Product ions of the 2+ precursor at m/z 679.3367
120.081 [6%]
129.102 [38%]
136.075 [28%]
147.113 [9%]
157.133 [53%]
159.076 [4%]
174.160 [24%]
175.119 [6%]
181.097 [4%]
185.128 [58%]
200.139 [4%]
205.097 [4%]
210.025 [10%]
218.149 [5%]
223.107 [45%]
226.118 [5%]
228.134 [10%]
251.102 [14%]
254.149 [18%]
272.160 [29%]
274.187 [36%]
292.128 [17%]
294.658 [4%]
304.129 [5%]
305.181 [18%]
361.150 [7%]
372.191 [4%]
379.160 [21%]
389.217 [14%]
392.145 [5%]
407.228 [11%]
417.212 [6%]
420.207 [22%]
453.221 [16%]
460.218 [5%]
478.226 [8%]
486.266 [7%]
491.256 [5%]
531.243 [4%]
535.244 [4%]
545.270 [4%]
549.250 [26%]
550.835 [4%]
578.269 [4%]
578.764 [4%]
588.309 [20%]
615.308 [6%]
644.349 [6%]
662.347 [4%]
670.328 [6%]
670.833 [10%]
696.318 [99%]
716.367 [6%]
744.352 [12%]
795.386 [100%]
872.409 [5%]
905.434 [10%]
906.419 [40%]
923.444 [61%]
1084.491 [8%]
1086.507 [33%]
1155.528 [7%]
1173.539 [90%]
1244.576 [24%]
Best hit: LASYQVFEDSAK - very strong, 99%
Intensity explained: 82% | Backbone bonds with an ion: 11 of 11 | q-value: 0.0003
What each peak is: 120.081 (Imm-F), 129.102 (y1-H2O), 136.075 (Imm-Y), 147.113 (y1), 157.133 (a2), 159.076 (int AS), 185.128 (b2), 200.139 (y2-H2O), 218.149 (y2), 223.107 (int SY-CO), 228.134 (int QV), 251.102 (int SY), 254.149 (b3-H2O), 272.160 (b3), 292.128 (int YQ), 305.181 (y3), 361.150 (int SYQ-H2O), 379.160 (int SYQ), 392.145 (int FED), 417.212 (b4-H2O), 420.207 (y4), 453.221 (y8-H2O^2+), 478.226 (int SYQV), 531.243 (y5-H2O), 535.244 (y9-NH3^2+), 545.270 (b5-H2O), 549.250 (y5), 578.269 (y10-H2O^2+), 578.764 (y10-NH3^2+), 662.347 (b6), 670.328 (p-H2O^2+), 670.833 (p-H2O^2+ iso1), 696.318 (y6), 795.386 (y7), 905.434 (y8-H2O), 906.419 (y8-NH3), 923.444 (y8), 1086.507 (y9), 1155.528 (y10-H2O), 1173.539 (y10), 1244.576 (y11)

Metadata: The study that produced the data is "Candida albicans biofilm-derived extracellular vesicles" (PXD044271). The sample was obtained from Candida albicans. Sample conditions: strain: SC5314; material: biofilm-derived extracellular vesicles; medium: RPMI 1640 with HEPES; time: 48 h biofilm growth. Protein digestion was performed with trypsin. Instrument of acquisition: Q Exactive HF.